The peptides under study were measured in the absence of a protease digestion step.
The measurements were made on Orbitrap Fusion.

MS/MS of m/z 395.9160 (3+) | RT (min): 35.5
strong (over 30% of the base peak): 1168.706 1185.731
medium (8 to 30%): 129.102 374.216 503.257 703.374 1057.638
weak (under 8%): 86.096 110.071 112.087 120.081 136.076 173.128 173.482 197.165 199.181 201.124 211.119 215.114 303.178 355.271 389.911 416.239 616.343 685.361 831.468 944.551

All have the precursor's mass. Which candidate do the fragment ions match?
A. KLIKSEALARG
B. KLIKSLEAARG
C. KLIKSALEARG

The answer is B. Looking at matched b and y ions, we get 8 for A, 10 for B and 8 for C.

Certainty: 99%
Annotation: 1185.73 precursor+; 703.37 y7+; 1057.64 y10+; 374.22 y4+; 503.26 y5+; 86.10 L/I immonium; 831.47 y8+; 944.55 y9+; 616.34 y6+; 215.11 y2-NH3+; 416.24 y8++; 685.36 y7-H2O+; 303.18 y3+; 389.91 precursor-H2O+++; 112.09 R-NH3 immonium; 355.27 b3+